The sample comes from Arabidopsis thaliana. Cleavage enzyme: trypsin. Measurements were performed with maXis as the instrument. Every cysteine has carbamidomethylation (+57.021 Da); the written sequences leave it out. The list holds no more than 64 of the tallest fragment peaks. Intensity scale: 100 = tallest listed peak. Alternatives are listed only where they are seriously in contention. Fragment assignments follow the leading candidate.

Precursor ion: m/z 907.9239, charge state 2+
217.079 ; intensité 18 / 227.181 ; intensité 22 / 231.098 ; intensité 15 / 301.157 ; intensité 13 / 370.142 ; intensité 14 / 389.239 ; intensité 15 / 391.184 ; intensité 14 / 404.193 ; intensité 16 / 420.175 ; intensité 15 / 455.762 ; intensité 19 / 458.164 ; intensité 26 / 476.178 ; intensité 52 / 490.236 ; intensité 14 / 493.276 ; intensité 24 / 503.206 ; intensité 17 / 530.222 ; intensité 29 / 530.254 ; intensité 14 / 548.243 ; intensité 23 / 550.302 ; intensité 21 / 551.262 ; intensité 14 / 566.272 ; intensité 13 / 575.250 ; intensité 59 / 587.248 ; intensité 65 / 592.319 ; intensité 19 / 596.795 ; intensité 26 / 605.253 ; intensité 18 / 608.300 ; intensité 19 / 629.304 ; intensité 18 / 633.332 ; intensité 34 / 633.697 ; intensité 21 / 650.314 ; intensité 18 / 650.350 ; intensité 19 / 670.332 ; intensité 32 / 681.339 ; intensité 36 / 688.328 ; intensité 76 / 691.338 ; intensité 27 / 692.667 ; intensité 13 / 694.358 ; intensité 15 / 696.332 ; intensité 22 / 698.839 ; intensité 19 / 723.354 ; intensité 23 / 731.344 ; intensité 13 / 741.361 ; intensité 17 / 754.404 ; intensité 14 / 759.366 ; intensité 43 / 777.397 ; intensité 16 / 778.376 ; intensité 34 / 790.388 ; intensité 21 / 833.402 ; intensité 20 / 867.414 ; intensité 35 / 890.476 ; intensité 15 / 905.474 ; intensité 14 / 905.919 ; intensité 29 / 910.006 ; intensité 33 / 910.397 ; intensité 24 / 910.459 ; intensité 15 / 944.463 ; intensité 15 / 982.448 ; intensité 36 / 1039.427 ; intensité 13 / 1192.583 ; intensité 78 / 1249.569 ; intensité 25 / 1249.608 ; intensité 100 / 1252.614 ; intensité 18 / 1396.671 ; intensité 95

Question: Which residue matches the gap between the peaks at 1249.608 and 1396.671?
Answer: The two peaks differ by 147.063; this matches phenylalanine (F), residue mass 147.068.

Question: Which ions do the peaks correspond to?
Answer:
m/z 493.276: y5
m/z 550.302: y6 +G
m/z 681.339: y7 +M
m/z 867.414: y8 +W
m/z 982.448: y9 +D
m/z 1192.583: y11 +PI
m/z 596.795: y11^2
m/z 1249.608: y12 +G
m/z 1396.671: y13 +F
m/z 698.839: y13^2
m/z 833.402: b8
m/z 548.243: b5-18
m/z 605.253: b6-18

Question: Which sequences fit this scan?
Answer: TTSEFGPIDWMGAGFAK
Conf.: confident
Other contenders: n/a

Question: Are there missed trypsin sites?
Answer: Missed cleavages: none.

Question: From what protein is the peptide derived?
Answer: J domain-containing protein (AXX17_At5g52090, A0A178UPU4), residues 543 to 559; it is shared, with other genes numbering 3.

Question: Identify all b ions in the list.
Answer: b8.